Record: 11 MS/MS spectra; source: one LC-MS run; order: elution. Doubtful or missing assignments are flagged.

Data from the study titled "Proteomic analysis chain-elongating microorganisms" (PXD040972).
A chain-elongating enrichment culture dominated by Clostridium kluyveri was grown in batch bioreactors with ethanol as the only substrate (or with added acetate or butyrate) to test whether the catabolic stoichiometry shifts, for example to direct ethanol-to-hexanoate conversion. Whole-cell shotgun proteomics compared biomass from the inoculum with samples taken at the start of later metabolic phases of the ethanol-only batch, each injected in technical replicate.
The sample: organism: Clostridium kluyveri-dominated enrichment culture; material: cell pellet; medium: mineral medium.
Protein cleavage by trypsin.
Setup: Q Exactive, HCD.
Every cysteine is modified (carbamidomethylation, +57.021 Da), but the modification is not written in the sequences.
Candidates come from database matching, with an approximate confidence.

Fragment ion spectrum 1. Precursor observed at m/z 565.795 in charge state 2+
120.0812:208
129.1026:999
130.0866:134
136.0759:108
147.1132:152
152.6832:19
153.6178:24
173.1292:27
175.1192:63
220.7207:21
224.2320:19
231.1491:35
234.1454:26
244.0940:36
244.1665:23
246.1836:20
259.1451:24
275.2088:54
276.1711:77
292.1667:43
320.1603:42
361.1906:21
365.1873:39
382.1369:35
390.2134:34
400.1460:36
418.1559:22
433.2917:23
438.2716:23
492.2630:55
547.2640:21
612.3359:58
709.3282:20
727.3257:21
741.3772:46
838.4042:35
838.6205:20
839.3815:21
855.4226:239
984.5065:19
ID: FKNESSYKK [98%]
Fragment annotation: y1-H2O at 129.1026 | y7 at 855.4226 | imm(F) at 120.0812 | y1 at 147.1132 | y1-NH3 at 130.0866 | imm(Y) at 136.0759 | b2 at 276.1711 | y5 at 612.3359 | y8++ at 492.2630 | y2 at 275.2088 | y6 at 741.3772 | int(YK) at 292.1667 | int(NE) at 244.0940 | b3 at 390.2134 | b2-NH3 at 259.1451 | y3 at 438.2716 | int(NESS) at 418.1559

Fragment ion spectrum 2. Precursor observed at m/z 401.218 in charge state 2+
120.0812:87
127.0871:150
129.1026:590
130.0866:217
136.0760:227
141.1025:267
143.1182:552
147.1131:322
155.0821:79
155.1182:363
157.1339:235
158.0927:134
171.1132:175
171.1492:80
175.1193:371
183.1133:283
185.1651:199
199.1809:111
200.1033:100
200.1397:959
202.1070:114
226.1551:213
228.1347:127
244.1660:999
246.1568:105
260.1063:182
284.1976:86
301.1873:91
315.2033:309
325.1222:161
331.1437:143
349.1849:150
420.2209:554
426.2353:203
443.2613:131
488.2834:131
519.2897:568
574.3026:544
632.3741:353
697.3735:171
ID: NIMQAPK [95%]
Fragment annotation: y2 at 244.1660 | a2 at 200.1397 | y1-H2O at 129.1026 | y5 at 574.3026 | y1 at 147.1131 | y3 at 315.2033 | y1-NH3 at 130.0866 | y2-H2O at 226.1551 | y4-NH3 at 426.2353 | int(MQA) at 331.1437 | y4 at 443.2613 | b2 at 228.1347

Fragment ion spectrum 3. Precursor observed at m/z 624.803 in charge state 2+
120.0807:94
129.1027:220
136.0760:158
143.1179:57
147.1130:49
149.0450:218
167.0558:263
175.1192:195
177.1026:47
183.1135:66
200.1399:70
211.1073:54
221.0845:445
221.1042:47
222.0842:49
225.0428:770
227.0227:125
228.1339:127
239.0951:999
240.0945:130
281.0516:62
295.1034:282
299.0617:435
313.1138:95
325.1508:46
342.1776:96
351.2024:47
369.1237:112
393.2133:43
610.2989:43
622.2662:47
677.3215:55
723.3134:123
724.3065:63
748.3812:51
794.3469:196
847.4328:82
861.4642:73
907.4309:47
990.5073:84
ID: LNNLATSNMDR [95%]
Fragment annotation: y7 at 794.3469 | y1 at 175.1192 | b2 at 228.1339 | y6 at 723.3134 | b3 at 342.1776 | a2 at 200.1399 | b2-NH3 at 211.1073 | y8 at 907.4309 | y5 at 622.2662 | b3-NH3 at 325.1508

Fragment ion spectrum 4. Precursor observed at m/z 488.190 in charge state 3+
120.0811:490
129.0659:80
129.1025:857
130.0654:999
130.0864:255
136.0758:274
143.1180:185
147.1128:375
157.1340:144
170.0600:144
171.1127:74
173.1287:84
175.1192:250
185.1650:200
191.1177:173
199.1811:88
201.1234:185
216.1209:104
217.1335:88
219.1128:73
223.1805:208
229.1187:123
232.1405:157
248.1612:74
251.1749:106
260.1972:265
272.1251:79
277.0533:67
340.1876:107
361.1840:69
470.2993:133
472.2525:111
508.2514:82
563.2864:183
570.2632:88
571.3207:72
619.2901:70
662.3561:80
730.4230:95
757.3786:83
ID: unassigned

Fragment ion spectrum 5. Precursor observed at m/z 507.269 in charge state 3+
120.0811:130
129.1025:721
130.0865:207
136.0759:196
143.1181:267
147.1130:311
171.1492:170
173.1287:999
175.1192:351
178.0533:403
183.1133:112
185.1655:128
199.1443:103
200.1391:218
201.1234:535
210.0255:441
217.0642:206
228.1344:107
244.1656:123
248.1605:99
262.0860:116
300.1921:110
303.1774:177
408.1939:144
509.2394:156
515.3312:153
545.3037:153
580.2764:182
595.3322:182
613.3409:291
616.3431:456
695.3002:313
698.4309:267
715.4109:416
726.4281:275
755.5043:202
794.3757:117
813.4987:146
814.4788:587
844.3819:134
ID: no confident match

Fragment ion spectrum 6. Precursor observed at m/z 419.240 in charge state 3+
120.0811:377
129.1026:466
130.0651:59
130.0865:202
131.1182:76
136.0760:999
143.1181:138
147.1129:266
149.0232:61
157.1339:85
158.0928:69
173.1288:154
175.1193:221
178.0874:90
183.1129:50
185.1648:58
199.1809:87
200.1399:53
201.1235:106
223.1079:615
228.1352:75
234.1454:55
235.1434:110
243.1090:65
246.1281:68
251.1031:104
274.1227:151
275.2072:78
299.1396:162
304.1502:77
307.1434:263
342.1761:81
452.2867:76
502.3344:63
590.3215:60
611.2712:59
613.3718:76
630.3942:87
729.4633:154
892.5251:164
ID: ISYYVQNLKK [99%]
Fragment annotation: imm(Y) at 136.0760 | y1-H2O at 129.1026 | y1 at 147.1129 | y1-NH3 at 130.0865 | y7 at 892.5251 | y6 at 729.4633 | a2 at 173.1288 | b2 at 201.1235 | y5 at 630.3942 | int(VQN) at 342.1761 | y2 at 275.2072 | y5-NH3 at 613.3718 | y4 at 502.3344 | b2-H2O at 183.1129

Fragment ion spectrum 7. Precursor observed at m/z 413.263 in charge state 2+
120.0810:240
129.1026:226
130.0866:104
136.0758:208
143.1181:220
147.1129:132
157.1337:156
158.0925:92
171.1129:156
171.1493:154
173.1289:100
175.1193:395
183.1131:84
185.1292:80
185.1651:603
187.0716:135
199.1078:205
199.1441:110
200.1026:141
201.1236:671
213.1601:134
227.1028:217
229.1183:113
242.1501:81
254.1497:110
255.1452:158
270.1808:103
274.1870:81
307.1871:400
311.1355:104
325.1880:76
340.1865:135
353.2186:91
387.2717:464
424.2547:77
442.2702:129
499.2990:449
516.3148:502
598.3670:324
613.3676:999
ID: VLPELVR [85%] / none of these [15%]
Fragment annotation: y5 at 613.3676 | a2 at 185.1651 | y4 at 516.3148 | y3 at 387.2717 | y5++ at 307.1871 | y1 at 175.1193 | int(PE) at 227.1028 | int(PE-CO) at 199.1078 | int(LPE) at 340.1865 | b2 at 213.1601 | y1-NH3 at 158.0925 | y2 at 274.1870

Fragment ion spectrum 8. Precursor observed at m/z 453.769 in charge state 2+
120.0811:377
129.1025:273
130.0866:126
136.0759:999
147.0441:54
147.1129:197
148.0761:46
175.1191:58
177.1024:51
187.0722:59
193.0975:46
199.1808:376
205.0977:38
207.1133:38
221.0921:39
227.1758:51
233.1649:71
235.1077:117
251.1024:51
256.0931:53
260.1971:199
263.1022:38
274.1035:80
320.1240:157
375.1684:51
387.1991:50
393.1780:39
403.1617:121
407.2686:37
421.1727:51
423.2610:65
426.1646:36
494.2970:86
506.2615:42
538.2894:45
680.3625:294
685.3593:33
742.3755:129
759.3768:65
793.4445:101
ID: LLGESFIK [95%]
Fragment annotation: imm(F) at 120.0811 | a2 at 199.1808 | y6 at 680.3625 | y1-H2O at 129.1025 | y2 at 260.1971 | y1 at 147.1129 | y1-NH3 at 130.0866 | y7 at 793.4445 | y4 at 494.2970 | int(GES) at 274.1035 | int(GES-H2O) at 256.0931 | int(GESF) at 421.1727 | b2 at 227.1758 | y3 at 407.2686

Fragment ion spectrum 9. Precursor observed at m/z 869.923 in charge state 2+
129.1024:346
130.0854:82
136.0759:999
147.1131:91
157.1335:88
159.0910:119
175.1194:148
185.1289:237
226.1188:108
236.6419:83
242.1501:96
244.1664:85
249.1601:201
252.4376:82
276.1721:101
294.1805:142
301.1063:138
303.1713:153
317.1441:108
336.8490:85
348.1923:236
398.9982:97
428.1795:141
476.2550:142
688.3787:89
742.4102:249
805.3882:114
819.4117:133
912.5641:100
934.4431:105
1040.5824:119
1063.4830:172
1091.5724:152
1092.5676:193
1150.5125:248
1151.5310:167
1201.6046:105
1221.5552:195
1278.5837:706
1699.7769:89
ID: IAYIGASEDMANASAVR [99%]
Fragment annotation: imm(Y) at 136.0759 | y13 at 1278.5837 | y11 at 1150.5125 | b2 at 185.1289 | b3 at 348.1923 | y12 at 1221.5552 | y10 at 1063.4830 | y1 at 175.1194 | y8 at 819.4117 | y9 at 934.4431 | int(IGA) at 242.1501 | y7 at 688.3787 | a2 at 157.1335

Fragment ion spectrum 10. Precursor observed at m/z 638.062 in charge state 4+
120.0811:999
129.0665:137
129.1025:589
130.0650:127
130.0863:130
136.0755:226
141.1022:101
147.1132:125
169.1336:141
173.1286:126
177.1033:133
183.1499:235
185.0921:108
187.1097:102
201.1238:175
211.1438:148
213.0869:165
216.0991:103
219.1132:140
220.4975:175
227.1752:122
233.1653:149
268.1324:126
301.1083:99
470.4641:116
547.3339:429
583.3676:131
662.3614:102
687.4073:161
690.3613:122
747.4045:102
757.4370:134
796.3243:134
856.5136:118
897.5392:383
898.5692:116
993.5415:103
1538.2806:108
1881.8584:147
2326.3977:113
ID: unknown

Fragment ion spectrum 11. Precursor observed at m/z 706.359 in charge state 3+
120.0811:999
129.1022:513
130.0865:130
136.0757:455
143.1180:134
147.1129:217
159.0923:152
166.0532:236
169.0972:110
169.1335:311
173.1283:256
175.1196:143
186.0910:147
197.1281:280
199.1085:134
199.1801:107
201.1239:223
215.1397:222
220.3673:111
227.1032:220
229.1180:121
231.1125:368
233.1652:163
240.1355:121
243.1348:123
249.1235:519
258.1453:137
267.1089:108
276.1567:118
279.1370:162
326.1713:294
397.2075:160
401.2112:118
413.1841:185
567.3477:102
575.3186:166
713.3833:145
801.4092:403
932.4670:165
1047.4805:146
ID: EFPVKEINIDMPEWIEK [90%]
Fragment annotation: imm(F) at 120.0811 | a2 at 249.1235 | y1-H2O at 129.1022 | y6 at 801.4092 | y1 at 147.1129 | int(PEW) at 413.1841 | y4 at 575.3186 | imm(W) at 159.0923 | y8 at 1047.4805 | y2-H2O at 258.1453 | y1-NH3 at 130.0865 | y2 at 276.1567 | y6++ at 401.2112 | int(PVKEI) at 567.3477